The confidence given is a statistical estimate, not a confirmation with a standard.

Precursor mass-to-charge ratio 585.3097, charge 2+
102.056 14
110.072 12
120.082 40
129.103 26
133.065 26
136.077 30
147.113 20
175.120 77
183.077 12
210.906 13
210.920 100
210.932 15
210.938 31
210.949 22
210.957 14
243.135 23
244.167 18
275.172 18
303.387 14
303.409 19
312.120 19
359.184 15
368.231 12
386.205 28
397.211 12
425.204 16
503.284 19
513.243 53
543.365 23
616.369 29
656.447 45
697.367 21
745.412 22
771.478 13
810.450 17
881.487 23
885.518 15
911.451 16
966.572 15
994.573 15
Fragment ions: imm(E) (102.06), y1-H2O (129.10), y1 (147.11), b2 (183.08), y2 (275.17), b3 (312.12), y3-H2O (386.21), a4 (397.21), b4 (425.20), y4 (503.28), y5 (616.37), y6 (745.41)
Sequence: (pyro)-QAELELVEQK
Posterior probability: 99%
Not ruled out: n/a
PTMs: cyclisation to pyroglutamate on the N-terminus
Formula: C51H84N12O19
Precursor mass error: +6.2 ppm
Explained intensity: 24%
Cleavages seen: 7 of 9
Precursor neutral mass: 1168.605 Da
Residues whose order the peaks leave open: Q1-A2, V7-E8

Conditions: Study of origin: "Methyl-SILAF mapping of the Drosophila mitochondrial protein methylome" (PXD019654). Source species: Drosophila melanogaster. Digestion protease: trypsin. Fragmentation | HCD.